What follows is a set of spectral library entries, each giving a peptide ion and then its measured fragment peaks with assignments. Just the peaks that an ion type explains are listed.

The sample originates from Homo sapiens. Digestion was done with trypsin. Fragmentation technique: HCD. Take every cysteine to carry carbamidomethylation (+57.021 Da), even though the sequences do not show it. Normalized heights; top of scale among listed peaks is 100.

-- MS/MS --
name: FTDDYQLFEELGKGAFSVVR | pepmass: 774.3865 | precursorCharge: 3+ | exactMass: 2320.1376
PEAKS
101.071 → 14 (immonium Q)
102.055 → 6 (immonium E)
120.081 → 100 (immonium F)
136.076 → 20 (immonium Y)
143.118 → 5 (int(LG-CO))
171.113 → 4 (int(LG))
175.119 → 14 (y1)
221.128 → 57 (a2)
231.114 → 4 (b2-H2O)
249.124 → 30 (b2)
332.109 → 5 (int(TDD))
364.149 → 5 (b3)
460.771 → 5 (y9^2)
479.178 → 12 (b4)
517.305 → 4 (y10^2)
646.357 → 9 (y12^2)
719.888 → 31 (y13^2)
735.417 → 22 (y7)
776.430 → 38 (y14^2)
831.456 → 6 (y15-H2O^2)
831.946 → 12 (y15-NH3^2)
840.460 → 32 (y15^2)
865.388 → 4 (b7-H2O)
920.530 → 24 (y9)
921.990 → 40 (y16^2)
979.506 → 32 (y17^2)
1027.998 → 4 (y18-H2O^2)
1033.611 → 10 (y10)
1037.020 → 88 (y18^2)
1087.538 → 39 (y19^2)
1162.640 → 12 (y11)
1291.711 → 10 (y12)
1438.759 → 13 (y13)
Assignment confidence: confident

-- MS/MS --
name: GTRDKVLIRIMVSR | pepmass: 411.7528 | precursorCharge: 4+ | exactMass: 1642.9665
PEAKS
158.093 → 2 (b3^2)
175.120 → 5 (y1)
245.128 → 3 (y2-NH3)
262.152 → 3 (y2)
270.649 → 4 (b5-H2O^2)
320.185 → 13 (b6-H2O^2)
329.190 → 15 (b6^2)
361.222 → 4 (y3)
381.228 → 3 (y6^2)
400.233 → 5 (int(RDK))
407.250 → 6 (p-H2O^4)
407.501 → 5 (p-H2O^4 isotope)
430.207 → 11 (b4)
437.771 → 33 (y7^2)
485.305 → 3 (y8-H2O^2)
492.261 → 4 (y4)
494.314 → 100 (y8^2)
495.974 → 3 (y12^3)
529.659 → 2 (y13^3)
540.290 → 2 (b5-H2O)
543.848 → 22 (y9^2)
558.303 → 25 (b5)
605.346 → 5 (y5)
657.373 → 2 (b6)
744.426 → 4 (y6-NH3)
857.515 → 2 (y7-NH3)
Assignment confidence: confident

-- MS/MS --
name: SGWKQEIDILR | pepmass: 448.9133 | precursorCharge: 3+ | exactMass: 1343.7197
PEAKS
101.072 → 4 (immonium Q)
102.055 → 7 (immonium E)
117.066 → 14 (a2)
145.061 → 23 (b2)
159.092 → 20 (immonium W)
175.119 → 25 (y1)
201.124 → 11 (int(ID-CO))
229.119 → 5 (int(ID))
258.109 → 4 (int(QE))
271.176 → 7 (y2-NH3)
288.203 → 23 (y2)
315.183 → 4 (int(WK))
331.141 → 4 (b3)
358.674 → 5 (b6^2)
401.287 → 34 (y3)
499.290 → 6 (y4-NH3)
507.802 → 12 (y8^2)
516.314 → 100 (y4)
569.287 → 4 (b5-H2O)
587.293 → 11 (b5)
600.841 → 3 (y9^2)
629.405 → 13 (y5)
698.326 → 6 (b6-H2O)
699.314 → 4 (b6-NH3)
716.336 → 31 (b6)
758.444 → 9 (y6)
869.481 → 4 (y7-NH3)
886.503 → 16 (y7)
Assignment confidence: confident

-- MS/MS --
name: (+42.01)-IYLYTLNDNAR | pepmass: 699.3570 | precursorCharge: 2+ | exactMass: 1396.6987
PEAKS
112.087 → 2 (immonium R-NH3)
128.107 → 76 (a1)
136.076 → 37 (immonium Y)
158.092 → 5 (y1-NH3)
175.119 → 18 (y1)
187.144 → 3 (int(TL-CO))
197.129 → 1 (int(TL-H2O))
215.140 → 2 (int(TL))
230.078 → 3 (int(ND))
237.123 → 1 (int(YT-CO))
246.156 → 3 (y2)
247.107 → 1 (int(YT-H2O))
249.160 → 8 (int(YL-CO))
265.119 → 2 (int(YT))
277.154 → 5 (int(YL))
291.170 → 100 (a2)
301.154 → 5 (b2-H2O)
319.165 → 52 (b2)
343.170 → 5 (y3-NH3)
344.120 → 1 (int(NDN))
360.198 → 27 (y3)
432.249 → 8 (b3)
458.200 → 1 (y4-NH3)
475.227 → 4 (y4)
572.239 → 4 (y5-NH3)
589.270 → 11 (y5)
702.354 → 14 (y6)
786.378 → 3 (y7-NH3)
803.400 → 30 (y7)
948.453 → 4 (y8-H2O)
949.437 → 5 (y8-NH3)
966.463 → 45 (y8)
1062.517 → 2 (y9-NH3)
1079.549 → 28 (y9)
Assignment confidence: confident

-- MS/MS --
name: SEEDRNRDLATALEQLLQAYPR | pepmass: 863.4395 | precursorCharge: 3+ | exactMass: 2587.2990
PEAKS
101.071 → 25 (immonium Q)
102.055 → 15 (immonium E)
136.076 → 44 (immonium Y)
155.081 → 10 (int(AT-H2O))
158.092 → 12 (y1-NH3)
173.092 → 10 (int(AT))
175.119 → 36 (y1)
189.087 → 15 (a2)
217.082 → 19 (b2)
242.149 → 14 (int(QL))
255.145 → 45 (y2-NH3)
272.171 → 37 (y2)
418.209 → 10 (y3-NH3)
435.238 → 17 (y3)
444.201 → 11 (b7^2)
493.202 → 12 (b8-NH3^2)
501.715 → 100 (b8^2)
506.273 → 29 (y4)
634.332 → 40 (y5)
679.817 → 18 (b12^2)
736.360 → 18 (b13^2)
747.415 → 52 (y6)
791.419 → 18 (y20^3)
800.881 → 31 (b14^2)
857.437 → 13 (p-H2O^3)
857.769 → 34 (p-NH3^3)
860.503 → 31 (y7)
921.453 → 24 (b16^2)
977.990 → 23 (b17^2)
988.556 → 43 (y8)
1042.025 → 18 (b18^2)
1077.549 → 14 (b19^2)
1117.600 → 32 (y9)
1159.076 → 11 (b20^2)
1230.683 → 20 (y10)
1301.726 → 14 (y11)
1586.881 → 23 (y14)
Assignment confidence: confident